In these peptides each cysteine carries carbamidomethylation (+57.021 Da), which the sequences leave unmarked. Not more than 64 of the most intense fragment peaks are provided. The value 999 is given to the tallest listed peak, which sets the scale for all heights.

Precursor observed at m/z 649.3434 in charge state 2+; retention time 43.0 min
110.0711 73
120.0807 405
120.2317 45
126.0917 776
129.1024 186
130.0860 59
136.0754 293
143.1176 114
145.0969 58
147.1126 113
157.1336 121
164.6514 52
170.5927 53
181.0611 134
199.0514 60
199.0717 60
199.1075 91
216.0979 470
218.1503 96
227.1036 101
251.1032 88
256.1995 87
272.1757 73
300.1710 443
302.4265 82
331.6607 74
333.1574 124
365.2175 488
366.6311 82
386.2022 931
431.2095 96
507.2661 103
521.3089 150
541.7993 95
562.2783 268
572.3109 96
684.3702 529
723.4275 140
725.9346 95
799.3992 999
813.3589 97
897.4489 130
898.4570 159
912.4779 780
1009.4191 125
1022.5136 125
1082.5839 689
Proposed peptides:
1. SQK(+42.01)IDYGVFAK 0.99
Modifications: acetylation on K3
Theoretical neutral mass: 1296.6714 Da
Explained intensity: 69%
Protein: Osteomodulin (OMD, Q99983)
Position in protein: 129-139
Taxon: Homo sapiens
Order not shown by the fragments: S1-Q2, G7-V8
What each peak is:
mz,ion
799.40,y7
386.20,b3
912.48,y8
126.09,K(ac)-NH3 immonium
1082.58,y9
684.37,y6
365.22,y3
216.10,b2
120.08,F immonium
136.08,Y immonium
129.10,y1-H2O
521.31,y5
143.12,K(ac) immonium
147.11,y1
218.15,y2
541.80,y9 2+
199.07,b2-NH3
130.09,y1-NH3

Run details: Material from Homo sapiens was analysed. Proteolysis was carried out with trypsin. Note that fragmentation was by HCD.